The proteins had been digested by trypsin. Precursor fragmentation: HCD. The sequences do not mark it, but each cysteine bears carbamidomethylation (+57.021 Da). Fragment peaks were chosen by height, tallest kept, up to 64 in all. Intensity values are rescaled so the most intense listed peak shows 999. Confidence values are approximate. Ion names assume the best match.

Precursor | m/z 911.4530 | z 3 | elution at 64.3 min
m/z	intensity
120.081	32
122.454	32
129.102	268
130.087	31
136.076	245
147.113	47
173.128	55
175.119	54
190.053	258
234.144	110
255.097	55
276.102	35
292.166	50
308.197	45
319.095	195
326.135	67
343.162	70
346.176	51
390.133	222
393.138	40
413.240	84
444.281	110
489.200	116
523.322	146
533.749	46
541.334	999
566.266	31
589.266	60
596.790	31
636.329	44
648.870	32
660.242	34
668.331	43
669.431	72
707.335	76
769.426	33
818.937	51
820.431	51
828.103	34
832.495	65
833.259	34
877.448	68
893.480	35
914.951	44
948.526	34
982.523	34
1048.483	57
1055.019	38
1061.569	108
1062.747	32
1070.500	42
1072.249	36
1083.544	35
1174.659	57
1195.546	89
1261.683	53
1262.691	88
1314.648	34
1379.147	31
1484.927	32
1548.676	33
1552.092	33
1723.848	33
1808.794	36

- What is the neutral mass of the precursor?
  First m/z − 1.00728, then × 3: 2731.337 Da.

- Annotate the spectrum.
    147.11 y1
  234.14 y2
  444.28 y4
  541.33 y5
  669.43 y6
  832.50 y7
  1061.57 y9
  1174.66 y10
  1261.68 y11
  769.43 y13++
  877.45 y15++
  190.05 b1
  319.10 b2
  390.13 b3
  489.20 b4
  533.75 b9++
  1195.55 b10
  129.10 y1-H2O
  130.09 y1-NH3
  523.32 y5-H2O
  255.10 b2-CH4SO
  326.14 b3-CH4SO
  1048.48 b9-H2O
  589.27 b10-H2O++
  292.17 internal YK
  308.20 internal PPI
  343.16 internal LND
  120.08 immonium F
  136.08 immonium Y

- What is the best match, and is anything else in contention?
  {"[Acetyl]-M[Oxidation]EAVKTFNSELYSLNDYKPPISK": "near certain"}

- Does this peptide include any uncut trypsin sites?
  The enzyme failed to cut after K5, giving a count of 1.